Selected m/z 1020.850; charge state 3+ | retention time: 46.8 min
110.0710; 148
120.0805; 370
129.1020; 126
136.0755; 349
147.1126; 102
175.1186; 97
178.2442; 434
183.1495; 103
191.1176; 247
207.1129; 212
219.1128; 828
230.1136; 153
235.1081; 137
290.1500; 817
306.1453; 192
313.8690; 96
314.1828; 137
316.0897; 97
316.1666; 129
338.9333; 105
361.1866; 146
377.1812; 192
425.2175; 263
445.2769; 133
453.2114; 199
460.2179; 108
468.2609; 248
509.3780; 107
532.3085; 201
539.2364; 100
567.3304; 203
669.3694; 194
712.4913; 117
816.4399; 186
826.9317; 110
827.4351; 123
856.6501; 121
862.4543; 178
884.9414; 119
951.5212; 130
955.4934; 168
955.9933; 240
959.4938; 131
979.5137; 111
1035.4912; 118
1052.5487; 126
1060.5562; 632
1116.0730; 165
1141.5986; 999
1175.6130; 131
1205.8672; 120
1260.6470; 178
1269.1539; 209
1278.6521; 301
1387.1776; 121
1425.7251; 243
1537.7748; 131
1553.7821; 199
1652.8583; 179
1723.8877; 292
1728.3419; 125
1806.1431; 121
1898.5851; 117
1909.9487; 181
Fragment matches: y10 (1141.5986), b2 (219.1128), b3 (290.1500), y18 2+ (1060.5562), imm F (120.0805), imm Y (136.0755), y11 (1278.6521), y15 (1723.8877), a4 (425.2175), int. PLWA (468.2609), a2 (191.1176), y12 (1425.7251), y16 2+ iso1 (955.9933), int. AY-CO (207.1129), y22 2+ (1269.1539), int. PLWAV (567.3304), y5 (532.3085), b4 (453.2114), y13 (1553.7821), y6 (669.3694), int. AAYA (377.1812), int. AAY (306.1453), y7 (816.4399), y16 (1909.9487), y14 (1652.8583), y15 2+ (862.4543), y11-H2O (1260.6470), y16 2+ (955.4934), y19-NH3 2+ (1116.0730), int. TQ (230.1136), imm H (110.0710), int. AY (235.1081), y3-H2O (314.1828), y4 (445.2769), y1-H2O (129.1020), y14 2+ iso1 (827.4351), y14 2+ (826.9317), y1 (147.1126)
First choice: FAAYASTTQPLWAVQFHPEVFHSLQGK
Chance of being right: 0.99
Molecular formula: C145H206N36O38 | Explained intensity: 75% | Bonds covered: 17 of 26 | Species: Prevotella intermedia

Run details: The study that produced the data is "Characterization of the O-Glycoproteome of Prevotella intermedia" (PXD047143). The sample was taken from Prevotella intermedia ATCC 25611 = DSM 20706. Enzyme used for proteolysis: trypsin. Measured on Orbitrap Fusion Lumos (HCD).